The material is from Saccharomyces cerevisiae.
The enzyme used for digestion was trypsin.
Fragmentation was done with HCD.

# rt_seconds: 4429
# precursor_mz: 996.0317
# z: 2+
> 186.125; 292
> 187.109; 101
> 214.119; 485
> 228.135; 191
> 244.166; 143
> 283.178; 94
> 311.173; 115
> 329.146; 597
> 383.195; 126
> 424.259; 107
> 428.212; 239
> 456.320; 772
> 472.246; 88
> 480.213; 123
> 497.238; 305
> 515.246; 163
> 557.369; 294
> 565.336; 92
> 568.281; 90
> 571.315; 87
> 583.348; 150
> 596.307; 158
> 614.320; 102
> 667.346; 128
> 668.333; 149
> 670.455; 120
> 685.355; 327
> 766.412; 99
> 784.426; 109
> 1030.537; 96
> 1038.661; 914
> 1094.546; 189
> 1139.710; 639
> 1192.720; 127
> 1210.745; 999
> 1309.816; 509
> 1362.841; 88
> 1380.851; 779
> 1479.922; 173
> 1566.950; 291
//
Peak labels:
| m/z | ion |
|---|---|
| 244.166 | y2 +PK |
| 1094.546 | y11 |
| 228.135 | b2 +LN |
| 472.246 | b4 +FP |
| 685.355 | b7 +GGV |
| 1030.537 | y11-CH4SO |
| 568.281 | b6-H2O |
| 667.346 | b7-H2O |
| 668.333 | b7-NH3 |
Assignment: LNFPGGVLVGASAGFM(+15.99)NVPK 90%
Modifications: oxidation on M16 | Chemical formula: C91H143N23O25S | Error: +7.1 ppm | Intensity explained: 13% | Cleavages seen: 5 of 19 | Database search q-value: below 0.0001 | From protein: Probable electron transfer flavoprotein-ubiquinone oxidoreductase, mitochondrial (CIR2, Q08822) | Protein positions: 374-393 | Organism: Saccharomyces cerevisiae | Measured neutral mass: 1990.049 Da | Stretches of unproven order: L1-N2, F3-P4, G5-V7, L8-V9, G10-V18, P19-K20